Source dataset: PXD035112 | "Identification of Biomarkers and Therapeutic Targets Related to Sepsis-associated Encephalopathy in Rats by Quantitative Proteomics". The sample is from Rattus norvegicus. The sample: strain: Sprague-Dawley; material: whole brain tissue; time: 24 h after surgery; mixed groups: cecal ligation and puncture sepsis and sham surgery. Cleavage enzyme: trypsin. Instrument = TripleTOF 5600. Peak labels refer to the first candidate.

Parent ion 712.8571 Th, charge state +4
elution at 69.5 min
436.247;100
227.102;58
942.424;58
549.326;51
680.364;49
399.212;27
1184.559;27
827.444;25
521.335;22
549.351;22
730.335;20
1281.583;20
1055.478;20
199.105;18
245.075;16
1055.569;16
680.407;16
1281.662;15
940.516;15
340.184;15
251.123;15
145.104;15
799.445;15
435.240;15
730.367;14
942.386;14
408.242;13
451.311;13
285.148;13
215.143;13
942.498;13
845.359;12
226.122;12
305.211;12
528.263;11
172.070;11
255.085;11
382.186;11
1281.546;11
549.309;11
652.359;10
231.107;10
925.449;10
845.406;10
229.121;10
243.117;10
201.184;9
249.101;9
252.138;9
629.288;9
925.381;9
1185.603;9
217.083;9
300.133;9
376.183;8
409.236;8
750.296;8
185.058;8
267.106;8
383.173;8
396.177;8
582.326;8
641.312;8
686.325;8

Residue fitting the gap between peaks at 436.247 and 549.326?
Observed difference: 113.079. Matching residue: leucine or isoleucine (L/I). Residue mass: 113.084.

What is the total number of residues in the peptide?
A total of 22 residues.

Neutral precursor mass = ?
Take the m/z, subtract 1.00728, multiply what remains by 4, and you get 2847.399 Da.

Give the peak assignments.
172.070,int GN
199.105,int PE-28
227.102,int PE
245.075,int DE
267.106,int EH
305.211,tag ion
340.184,int PEL
376.183,int FLD
382.186,y3-17
399.212,y3
436.247,b1
521.335,a2
528.263,y9^2
549.326,b2
629.288,y5
641.312,y11^2
680.364,b3
730.335,y6
799.445,a4
827.444,b4
845.359,y7
925.381,y8-17
940.516,b5
942.424,y8
1055.569,b6
1184.559,y10
1281.583,y11

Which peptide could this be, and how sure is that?
(itraq8)-MIMFLDELGNVPELPDTTEHSR, 99%

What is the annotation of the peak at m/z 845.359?
The identity of the m/z 845.359 peak is y7: the last 7 residues (DTTEHSR), charge 1+.